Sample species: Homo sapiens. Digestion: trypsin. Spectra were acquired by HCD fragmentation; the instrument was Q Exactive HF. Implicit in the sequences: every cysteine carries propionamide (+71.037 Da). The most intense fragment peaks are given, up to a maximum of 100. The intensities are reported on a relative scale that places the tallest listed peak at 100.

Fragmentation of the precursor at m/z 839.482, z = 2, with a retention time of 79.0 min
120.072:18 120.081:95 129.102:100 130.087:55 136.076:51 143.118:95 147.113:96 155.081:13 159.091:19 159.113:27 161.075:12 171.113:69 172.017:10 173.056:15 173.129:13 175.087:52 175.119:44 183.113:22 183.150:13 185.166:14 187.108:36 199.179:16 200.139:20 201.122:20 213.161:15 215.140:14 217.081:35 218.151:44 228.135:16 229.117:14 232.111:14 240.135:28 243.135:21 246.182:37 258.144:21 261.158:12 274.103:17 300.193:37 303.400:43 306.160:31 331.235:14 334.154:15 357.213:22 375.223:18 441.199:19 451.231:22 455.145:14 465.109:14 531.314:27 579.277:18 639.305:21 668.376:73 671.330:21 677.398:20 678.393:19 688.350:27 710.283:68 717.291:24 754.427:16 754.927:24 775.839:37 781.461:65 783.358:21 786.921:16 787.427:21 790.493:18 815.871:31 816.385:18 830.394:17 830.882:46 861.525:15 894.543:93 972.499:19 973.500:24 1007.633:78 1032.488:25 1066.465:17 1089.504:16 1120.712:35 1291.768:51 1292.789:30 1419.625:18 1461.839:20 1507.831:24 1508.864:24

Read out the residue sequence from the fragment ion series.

The precursor is at m/z 839.482, its charge is 2+, and its neutral mass is 1676.949 Da.

We read the y series from the C-terminus, starting from water plus a proton (19.018):
y1 147.113: +128.095 = K
y2 218.151: +71.038 = A
y3 331.235: +113.084 = L/I
y5 531.314: +200.079 = a gap that may be A + E (this step gives no order)
y6 668.376: +137.062 = H
y7 781.461: +113.085 = L/I
y8 894.543: +113.082 = L/I
y9 1007.633: +113.090 = L/I
y10 1120.712: +113.079 = L/I
y12 1291.768: +171.056 = a gap that may be G + N (this step gives no order)
y14 1507.831: +216.063 = a gap that may be D + T, or E + S (this step gives no order)
Spacing between the final y ion and MH+: 170.13 = an unread stretch

Start at 1.007 (a proton) and follow the b series from the N-terminus:
b2 171.113: +170.106 = a gap that may be A + V, or G + L/I (this step gives no order)
b3 258.144: +87.031 = S
b? 671.330: +413.186 = an unread stretch

Given the precursor mass, the b ion at 258.144 and the y ion at 1291.768 break bonds that are 129.05 apart: E

Combined: {170.106}SE{171.056}LLLLH{200.079}LAK. These steps give only the mass of each gap. Mass does not tell L from I, so L stands for either.

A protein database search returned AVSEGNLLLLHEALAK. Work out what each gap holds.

Gap 170.106 -> AV (170.106)
Gap 171.056 -> GN (171.064)
Gap 200.079 -> EA (200.080)
Its calculated mass is 1676.946 Da, and the precursor gives 1676.949.

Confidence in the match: almost certain, 99%
Explained peaks: 147.113 y_1; 218.151 y_2; 331.235 y_3; 531.314 y_5; 668.376 y_6; 781.461 y_7; 894.543 y_8; 1007.633 y_9; 1120.712 y_10; 1291.768 y_12; 1507.831 y_14; 754.427 y_14^2; 171.113 b_2; 258.144 b_3; 671.330 b_7; 129.102 y_1-H2O; 130.087 y_1-NH3; 200.139 y_2-H2O; 201.122 y_2-NH3; 240.135 b_3-H2O; 143.118 a_2; 274.103 SEG internal; 451.231 LHEA internal; 754.927 y_14^2 iso1